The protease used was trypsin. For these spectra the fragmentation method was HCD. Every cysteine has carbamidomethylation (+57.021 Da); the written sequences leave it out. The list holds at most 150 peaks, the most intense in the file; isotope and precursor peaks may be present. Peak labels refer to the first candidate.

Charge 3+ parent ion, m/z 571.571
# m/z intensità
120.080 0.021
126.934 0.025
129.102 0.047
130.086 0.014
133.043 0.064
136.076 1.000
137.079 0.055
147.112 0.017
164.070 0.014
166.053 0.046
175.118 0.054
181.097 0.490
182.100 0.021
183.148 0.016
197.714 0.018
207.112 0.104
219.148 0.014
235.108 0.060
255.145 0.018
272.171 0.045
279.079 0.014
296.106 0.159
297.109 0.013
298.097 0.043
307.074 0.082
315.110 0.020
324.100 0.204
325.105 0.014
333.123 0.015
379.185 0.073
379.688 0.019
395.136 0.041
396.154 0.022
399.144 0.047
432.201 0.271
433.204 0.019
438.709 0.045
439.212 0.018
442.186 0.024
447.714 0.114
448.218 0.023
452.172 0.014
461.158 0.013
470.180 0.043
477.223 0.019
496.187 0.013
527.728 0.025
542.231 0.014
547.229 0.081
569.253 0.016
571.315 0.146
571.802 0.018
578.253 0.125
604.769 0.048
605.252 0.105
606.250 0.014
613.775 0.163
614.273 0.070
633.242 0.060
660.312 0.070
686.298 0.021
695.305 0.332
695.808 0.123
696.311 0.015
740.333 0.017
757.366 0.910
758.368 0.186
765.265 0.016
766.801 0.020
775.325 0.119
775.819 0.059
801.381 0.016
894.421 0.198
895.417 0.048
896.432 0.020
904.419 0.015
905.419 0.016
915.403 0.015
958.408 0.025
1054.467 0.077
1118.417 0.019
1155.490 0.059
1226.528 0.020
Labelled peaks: [(175.118, "y1"), (272.171, "y2"), (432.201, "y3"), (547.229, "y4"), (660.312, "y5"), (757.366, "y6"), (379.185, "y6++"), (894.421, "y7"), (447.714, "y7++"), (1054.467, "y8"), (527.728, "y8++"), (1155.490, "y9"), (578.253, "y9++"), (1226.528, "y10"), (613.775, "y10++"), (695.305, "y11++"), (775.325, "y12++"), (324.100, "b2"), (255.145, "y2-NH3"), (740.333, "y6-NH3"), (438.709, "y7-H2O++"), (569.253, "y9-H2O++"), (604.769, "y10-H2O++"), (605.252, "y10-NH3++"), (686.298, "y11-H2O++"), (766.801, "y12-NH3++"), (296.106, "a2"), (207.112, "int(YA-CO)"), (235.108, "int(YA)"), (298.097, "int(CH)"), (315.110, "int(ATC-H2O)"), (333.123, "int(ATC)"), (395.136, "int(CYA)"), (399.144, "int(TCH)"), (470.180, "int(ATCH)"), (496.187, "int(CYAT)"), (133.043, "imm(C(cam))"), (136.076, "imm(Y)"), (137.079, "imm(Y) iso1"), (297.109, "a2 iso1"), (325.105, "b2 iso1"), (379.688, "y6++ iso1"), (433.204, "y3 iso1"), (439.212, "y7-H2O++ iso1"), (448.218, "y7++ iso1"), (614.273, "y10++ iso1"), (695.808, "y11++ iso1"), (696.311, "y11++ iso2"), (758.368, "y6 iso1"), (775.819, "y12++ iso1"), (895.417, "y7 iso1")]
Leading candidate: YCYATCHPLDCPR (99%)
Chemical formula: C72H105N21O22S3
Monoisotopic mass: 1711.6905 Da
Observed mass: 1711.691 Da
Residues the ladder does not order: none